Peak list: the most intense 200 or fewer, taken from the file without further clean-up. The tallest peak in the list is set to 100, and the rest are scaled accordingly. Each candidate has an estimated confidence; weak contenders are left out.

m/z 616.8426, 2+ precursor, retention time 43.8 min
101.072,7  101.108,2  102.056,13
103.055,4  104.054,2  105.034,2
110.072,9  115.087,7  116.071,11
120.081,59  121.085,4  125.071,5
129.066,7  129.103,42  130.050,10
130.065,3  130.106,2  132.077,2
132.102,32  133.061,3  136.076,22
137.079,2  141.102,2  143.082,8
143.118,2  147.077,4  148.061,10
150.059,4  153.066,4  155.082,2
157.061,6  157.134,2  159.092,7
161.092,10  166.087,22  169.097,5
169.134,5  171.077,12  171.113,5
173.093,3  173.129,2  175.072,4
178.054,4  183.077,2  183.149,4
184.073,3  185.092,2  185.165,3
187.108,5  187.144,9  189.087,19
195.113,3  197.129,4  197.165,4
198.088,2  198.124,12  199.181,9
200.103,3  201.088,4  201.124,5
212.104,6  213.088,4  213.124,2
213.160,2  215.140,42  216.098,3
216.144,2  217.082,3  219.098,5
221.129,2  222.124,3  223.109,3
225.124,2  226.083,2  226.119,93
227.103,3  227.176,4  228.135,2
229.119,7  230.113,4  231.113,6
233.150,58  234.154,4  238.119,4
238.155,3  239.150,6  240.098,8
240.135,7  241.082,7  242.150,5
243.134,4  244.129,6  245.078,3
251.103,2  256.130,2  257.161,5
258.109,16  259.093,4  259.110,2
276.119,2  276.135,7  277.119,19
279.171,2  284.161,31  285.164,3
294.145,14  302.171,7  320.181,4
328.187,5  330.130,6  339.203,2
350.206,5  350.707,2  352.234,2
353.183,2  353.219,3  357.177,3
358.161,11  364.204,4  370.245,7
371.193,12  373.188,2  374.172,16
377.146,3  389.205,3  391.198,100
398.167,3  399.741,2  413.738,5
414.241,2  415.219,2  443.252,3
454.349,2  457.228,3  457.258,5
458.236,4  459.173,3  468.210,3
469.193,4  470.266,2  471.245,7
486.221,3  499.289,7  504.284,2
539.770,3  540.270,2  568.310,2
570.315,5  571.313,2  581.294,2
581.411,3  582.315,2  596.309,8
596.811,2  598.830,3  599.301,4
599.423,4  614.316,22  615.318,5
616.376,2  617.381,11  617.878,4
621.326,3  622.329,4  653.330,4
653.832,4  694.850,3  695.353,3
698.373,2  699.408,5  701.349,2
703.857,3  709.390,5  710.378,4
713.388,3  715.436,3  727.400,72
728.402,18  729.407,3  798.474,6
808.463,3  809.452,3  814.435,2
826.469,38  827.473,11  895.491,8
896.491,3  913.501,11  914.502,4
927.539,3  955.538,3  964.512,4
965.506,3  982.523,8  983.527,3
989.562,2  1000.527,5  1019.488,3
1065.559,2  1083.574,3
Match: KQLEDLVSSTL (0.99)
PTMs: none
Molecular formula: C53H93N13O20
Calculated monoisotopic mass: 1231.6660 Da
Precursor error: +3.8 ppm
Matched intensity: 36%
Cleavages seen: 9 of 10
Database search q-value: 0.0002
Protein: Arginine kinase (A0A1I8GDQ9)
Location: 156-166
Species: Macrostomum lignano
Precursor neutral mass: 1231.671 Da
Residues the ladder does not order: K1-Q2
Ions assigned:
y(1)	132.102
y(2)	233.150
y(3)	320.181
b(2)	257.161
b(3)	370.245
b(4)	499.289
b(5)	614.316
b(6)	727.400
b(6) 2+	364.204
b(7)	826.469
b(7) 2+	413.738
b(8)	913.501
b(8) 2+	457.258
b(9)	1000.527
y(2)-H2O	215.140
y(3)-H2O	302.171
y(4)-H2O	389.205
b(2)-H2O	239.150
b(2)-NH3	240.135
b(3)-H2O	352.234
b(3)-NH3	353.219
b(5)-H2O	596.309
b(6)-H2O	709.390
b(6)-NH3	710.378
b(7)-H2O	808.463
b(8)-H2O	895.491
b(9)-H2O	982.523
b(10)-H2O	1083.574
a(1)	101.108
a(6)	699.408
a(7)	798.474
internal-SST-H2O	258.109
internal-SST	276.119
internal-DLV	328.187
internal-QLE-H2O	353.183
internal-LED	358.161
internal-QLE	371.193
internal-DLVS	415.219
internal-EDLV	457.228
internal-LEDL	471.245
internal-QLED	486.221
immonium Q	101.072
immonium E	102.056
y(2)-H2O isotope	216.144
y(2) isotope	234.154
internal-SST-H2O isotope	259.110
b(7) 2+ isotope	414.241
b(5) isotope	615.318
b(6) isotope	728.402
b(6) 2nd isotope	729.407
b(7) isotope	827.473
b(8)-H2O isotope	896.491
b(8) isotope	914.502
b(9)-H2O isotope	983.527

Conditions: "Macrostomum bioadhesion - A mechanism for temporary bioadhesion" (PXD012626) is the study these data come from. In terms of species, the sample is from Macrostomum lignano. Sample conditions: strain: DV1; material: tail tissue; extract: deglycosylated. Proteolysis was carried out with Lys-N. Spectra from Q Exactive, fragmentation method HCD.